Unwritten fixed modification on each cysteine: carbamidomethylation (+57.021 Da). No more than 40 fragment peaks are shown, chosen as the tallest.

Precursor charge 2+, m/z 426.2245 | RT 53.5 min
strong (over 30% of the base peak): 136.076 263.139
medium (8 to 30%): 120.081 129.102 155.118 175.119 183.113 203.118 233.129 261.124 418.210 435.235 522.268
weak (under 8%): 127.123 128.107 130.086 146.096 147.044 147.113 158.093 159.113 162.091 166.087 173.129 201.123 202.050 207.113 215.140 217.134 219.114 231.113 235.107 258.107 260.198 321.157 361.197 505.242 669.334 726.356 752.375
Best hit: [Delta:H(2)C(2)]-VGFSPYR
Chance of being right: 85%
Next best: another sequence or form [15%]
PTMs: an acetaldehyde adduct on the N-terminus
Calculated monoisotopic mass: 850.4337 Da
Intensity explained: 51%
Backbone bonds with an ion: 5 of 6
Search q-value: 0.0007
Source protein: Conserved domain protein (TDE_2566, Q73JZ9)
Peak annotations: 175.12 [y1]; 435.24 [y3]; 522.27 [y4]; 669.33 [y5]; 726.36 [y6]; 183.11 [b2]; 158.09 [y1-NH3]; 321.16 [y2-NH3]; 418.21 [y3-NH3]; 505.24 [y4-NH3]; 155.12 [a2]; 207.11 [int. FS-CO]; 233.13 [int. PY-CO]; 235.11 [int. FS]; 261.12 [int. PY]; 120.08 [Imm-F]; 136.08 [Imm-Y]

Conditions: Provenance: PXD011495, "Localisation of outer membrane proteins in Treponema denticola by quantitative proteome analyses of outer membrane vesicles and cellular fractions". The material is from Treponema denticola ATCC 35405. The sample: strain: ATCC 35405. Protein digestion was performed with trypsin. MS2 spectra: HCD, acquired on Q Exactive.